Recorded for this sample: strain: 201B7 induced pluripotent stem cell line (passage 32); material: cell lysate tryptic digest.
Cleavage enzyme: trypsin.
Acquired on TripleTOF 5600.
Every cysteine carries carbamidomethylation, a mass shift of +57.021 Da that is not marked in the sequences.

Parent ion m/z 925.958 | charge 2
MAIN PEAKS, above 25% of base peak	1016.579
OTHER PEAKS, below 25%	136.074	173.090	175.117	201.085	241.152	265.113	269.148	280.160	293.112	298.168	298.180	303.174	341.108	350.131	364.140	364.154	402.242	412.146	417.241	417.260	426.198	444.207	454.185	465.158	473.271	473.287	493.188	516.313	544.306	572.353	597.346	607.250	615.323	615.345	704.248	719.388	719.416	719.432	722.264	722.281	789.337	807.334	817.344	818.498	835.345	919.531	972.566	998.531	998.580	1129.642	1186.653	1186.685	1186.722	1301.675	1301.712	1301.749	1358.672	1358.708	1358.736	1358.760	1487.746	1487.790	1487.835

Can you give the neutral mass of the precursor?
1849.901 Da, where the mass equals 2 times (m/z − 1.00728).

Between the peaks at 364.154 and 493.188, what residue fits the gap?
They sit 129.034 apart, and that matches glutamate (E) (residue mass 129.043).

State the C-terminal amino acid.
Arginine [R].

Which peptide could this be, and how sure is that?
AEYEGDGIPTVFVAVAGR
Reliability: 0.99

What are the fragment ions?
Imm-Y (136.074), a2+ (173.090), y1+ (175.117), b2+ (201.085), int(EY) (293.112), y3+ (303.174), int(YEG) (350.131), b3+ (364.154), y4+ (402.242), int(YEGD) (465.158), y5+ (473.287), b4+ (493.188), int(PTVFV) (544.306), y6+ (572.353), int(PTVFVA) (615.345), b7-H2O+ (704.248), y7+ (719.416), b7+ (722.264), b8-H2O+ (817.344), y8+ (818.498), b8+ (835.345), y9+ (919.531), y10-H2O+ (998.580), y10+ (1016.579), y12+ (1186.685), y13+ (1301.712), y14+ (1358.736), y15+ (1487.790)

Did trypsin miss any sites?
No, none.

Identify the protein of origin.
Bifunctional phosphoribosylaminoimidazole carboxylase/phosphoribosylaminoimidazole succinocarboxamide synthetase (PAICS, P22234), residues 314 to 331.